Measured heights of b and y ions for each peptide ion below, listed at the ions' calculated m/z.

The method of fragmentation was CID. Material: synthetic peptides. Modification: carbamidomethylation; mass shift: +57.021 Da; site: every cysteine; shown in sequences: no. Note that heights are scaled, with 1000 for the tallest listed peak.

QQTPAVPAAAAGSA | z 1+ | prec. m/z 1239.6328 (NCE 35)
1150.5851 [720][b13] 1063.5531 [320][b12]
1006.5316 [1000][b11] 935.4945 [440][b10]
864.4574 [120][b9] 722.3832 [240][b7]
625.3304 [40][b6] 455.2249 [120][b4]

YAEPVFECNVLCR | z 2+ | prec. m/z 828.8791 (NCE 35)
1482.6392 [20][b12] 1422.6504 [20][y11]
1322.6085 [40][b11] 1293.6078 [370][y10]
1209.5245 [70][b10] 1196.5551 [30][y9]
1110.4561 [10][b9] 1097.4867 [290][y8]
996.4131 [20][b8] 950.4183 [210][y7]
821.3757 [150][y6] 747.3474 [20][y12++]
711.8289 [170][y11++] 707.3399 [90][b6]
661.3450 [50][y5] 647.3076 [1000][y10++]
560.2715 [60][b5] 549.2469 [30][y8++]
547.3021 [30][y4] 448.2337 [140][y3]
364.1503 [70][b3] 335.1496 [70][y2]
235.1077 [10][b2]

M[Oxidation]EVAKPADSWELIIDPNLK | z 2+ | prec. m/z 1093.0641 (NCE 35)
1925.9314 [20][b17] 1809.9745 [50][y16]
1738.9374 [70][y15] 1714.8357 [690][b15]
1610.8424 [1000][y14] 1599.8087 [190][b14]
1513.7897 [30][y13] 1486.7246 [70][b13]
1442.7526 [40][y12] 1373.6406 [40][b12]
1327.7256 [300][y11] 1260.5565 [50][b11]
1240.6936 [20][y10] 1054.6143 [30][y9]
1020.0114 [90][b18++] 1019.5464 [20][y18++]
963.4693 [40][b17++] 955.0251 [80][y17++]
945.4346 [20][b9] 925.5717 [60][y8]
905.4909 [80][y16++] 869.9724 [50][y15++]
858.4026 [190][b8] 812.4876 [70][y7]
805.9249 [20][y14++] 800.4080 [20][b14++]
743.3756 [40][b7] 721.8799 [10][y12++]
699.4036 [80][y6] 687.3239 [10][b12++]
630.7819 [20][b11++] 586.3195 [80][y5]
575.2858 [30][b5] 471.2926 [400][y4]
447.1908 [50][b4] 376.1537 [80][b3]
374.2398 [20][y3]

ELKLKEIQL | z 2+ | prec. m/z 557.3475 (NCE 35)
984.6452 [23][y8] 982.5931 [80][b8]
871.5612 [92][y7] 854.5346 [299][b7]
743.4662 [207][y6] 741.4505 [57][b6]
630.3821 [161][y5] 612.4079 [46][b5]
502.2871 [46][y4] 492.8262 [598][y8++]
491.8002 [1000][b8++] 484.3130 [115][b4]
436.2842 [333][y7++] 427.7709 [80][b7++]
373.2445 [57][y3] 372.2367 [23][y6++]
371.2289 [69][b3] 260.1605 [138][y2]
243.1339 [138][b2]

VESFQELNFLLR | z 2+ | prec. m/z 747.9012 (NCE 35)
1320.6835 [235][b11] 1266.6841 [667][y10]
1207.5994 [255][b10] 1179.6521 [588][y9]
1094.5153 [177][b9] 1032.5836 [765][y8]
947.4469 [177][b8] 904.5251 [1000][y7]
833.4039 [274][b7] 775.4825 [843][y6]
720.3199 [373][b6] 698.3670 [118][y11++]
662.3984 [941][y5] 633.8457 [647][y10++]
591.2773 [196][b5] 590.3297 [235][y9++]
548.3555 [510][y4] 516.7955 [216][y8++]
463.2187 [39][b4] 401.2871 [353][y3]
316.1503 [98][b3] 288.2030 [274][y2]
229.1183 [118][b2]

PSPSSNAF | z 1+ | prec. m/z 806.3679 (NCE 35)
709.3151 [60][y7] 641.2889 [170][b7]
622.2831 [1000][y6] 570.2518 [70][b6]
525.2303 [20][y5] 456.2089 [20][b5]
438.1983 [60][y4] 369.1768 [40][b4]
351.1663 [20][y3]

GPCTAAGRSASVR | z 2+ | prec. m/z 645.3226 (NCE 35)
1135.5637 [10][y11] 1115.5262 [1000][b12]
1016.4578 [175][b11] 975.5330 [52][y10]
929.4258 [217][b10] 874.4854 [52][y9]
858.3887 [309][b9] 803.4482 [82][y8]
771.3566 [289][b8] 732.4111 [72][y7]
616.8118 [103][y12++] 615.2555 [186][b7]
568.2855 [196][y11++] 558.2341 [134][b6]
519.2885 [546][y5] 508.7325 [62][b11++]
488.2701 [227][y10++] 487.1969 [93][b5]
437.7463 [82][y9++] 432.2565 [206][y4]
429.6980 [10][b9++] 416.1598 [52][b4]
402.2278 [41][y8++] 386.1819 [31][b8++]
366.7092 [72][y7++] 361.2194 [155][y3]
338.1985 [41][y6++] 315.1122 [227][b3]
274.1874 [72][y2]

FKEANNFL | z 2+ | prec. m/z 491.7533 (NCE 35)
851.4046 [890][b7] 835.4308 [130][y7]
707.3359 [420][y6] 704.3362 [390][b6]
590.2933 [210][b5] 578.2933 [40][y5]
507.2562 [220][y4] 476.2504 [350][b4]
426.2060 [690][b7++] 418.2191 [1000][y7++]
405.2133 [90][b3] 393.2133 [170][y3]
352.6718 [60][b6++] 279.1703 [330][y2]
276.1707 [330][b2]

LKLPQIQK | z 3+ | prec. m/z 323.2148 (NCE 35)
613.3668 [60][y5] 580.3817 [95][b5]
516.3140 [48][y4] 452.3231 [24][b4]
427.7766 [1000][y7++] 411.2658 [48][b7++]
388.2554 [619][y3] 363.7291 [428][y6++]
355.2704 [155][b3] 347.2365 [71][b6++]
307.1870 [155][y5++] 290.6945 [428][b5++]
275.1714 [95][y2] 242.1863 [202][b2]
226.6652 [36][b4++] 194.6314 [60][y3++]
147.1128 [71][y1]

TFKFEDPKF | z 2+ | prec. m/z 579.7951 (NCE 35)
1057.5353 [20][y8] 993.5040 [260][b8]
865.4091 [190][b7] 782.3719 [20][y6]
768.3563 [50][b6] 653.3293 [50][b5]
635.3035 [20][y5] 529.2713 [540][y8++]
524.2867 [130][b4] 506.2609 [360][y4]
497.2556 [1000][b8++] 455.7371 [40][y7++]
433.2082 [150][b7++] 391.2340 [40][y3]
384.6818 [30][b6++] 377.2183 [20][b3]
327.1683 [120][b5++] 318.1554 [20][y5++]
294.1812 [120][y2] 249.1234 [80][b2]
166.0863 [70][y1]

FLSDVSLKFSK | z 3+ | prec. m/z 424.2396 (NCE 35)
562.2871 [130][b5] 505.7795 [1000][y9++]
463.2187 [20][b4] 404.7500 [110][y7++]
261.1598 [100][b2] 234.1448 [30][y2]

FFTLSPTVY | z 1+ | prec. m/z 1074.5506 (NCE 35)
893.4767 [1000][b8] 794.4083 [46][b7]
780.4138 [62][y7] 693.3607 [31][b6]
679.3661 [46][y6] 596.3079 [92][b5]
566.2820 [154][y5] 479.2500 [523][y4]